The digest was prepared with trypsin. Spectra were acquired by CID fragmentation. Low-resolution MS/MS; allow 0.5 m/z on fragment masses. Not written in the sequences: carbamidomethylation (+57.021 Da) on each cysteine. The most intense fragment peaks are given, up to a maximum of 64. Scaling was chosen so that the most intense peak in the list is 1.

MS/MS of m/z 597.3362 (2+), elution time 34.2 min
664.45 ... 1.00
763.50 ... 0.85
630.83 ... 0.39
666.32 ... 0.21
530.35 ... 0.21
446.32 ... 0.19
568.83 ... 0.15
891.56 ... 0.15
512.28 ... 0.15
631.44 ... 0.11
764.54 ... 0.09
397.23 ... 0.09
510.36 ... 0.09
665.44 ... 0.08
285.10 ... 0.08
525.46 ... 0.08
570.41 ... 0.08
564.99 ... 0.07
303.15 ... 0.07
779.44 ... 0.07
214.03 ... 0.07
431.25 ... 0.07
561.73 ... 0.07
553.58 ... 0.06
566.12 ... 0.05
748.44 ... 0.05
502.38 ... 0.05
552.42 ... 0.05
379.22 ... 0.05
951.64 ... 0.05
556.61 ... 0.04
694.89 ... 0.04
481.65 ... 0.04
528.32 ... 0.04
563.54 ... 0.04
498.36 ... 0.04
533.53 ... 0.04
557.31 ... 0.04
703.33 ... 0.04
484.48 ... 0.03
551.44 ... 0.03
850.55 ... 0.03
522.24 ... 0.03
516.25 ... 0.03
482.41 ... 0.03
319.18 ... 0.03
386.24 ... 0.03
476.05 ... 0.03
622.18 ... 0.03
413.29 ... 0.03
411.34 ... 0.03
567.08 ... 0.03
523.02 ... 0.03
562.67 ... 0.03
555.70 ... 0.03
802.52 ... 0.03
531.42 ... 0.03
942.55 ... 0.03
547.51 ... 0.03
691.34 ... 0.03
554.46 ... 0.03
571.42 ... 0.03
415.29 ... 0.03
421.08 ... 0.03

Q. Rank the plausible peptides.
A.
- SGSAKVAFSAIR (confidence 0.99)

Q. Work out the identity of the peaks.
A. 214.03 = b3-H2O | 285.10 = b4-H2O | 303.15 = b4 | 413.29 = b5-H2O | 431.25 = b5 | 446.32 = y4 | 502.38 = a6 | 510.36 = b11(2+) | 512.28 = b6-H2O | 525.46 = y10(2+) | 530.35 = b6 | 531.42 = b6 M+1 | 664.45 = y6 | 665.44 = y6 M+1 | 748.44 = b8 | 763.50 = y7 | 764.54 = y7 M+1 | 891.56 = y8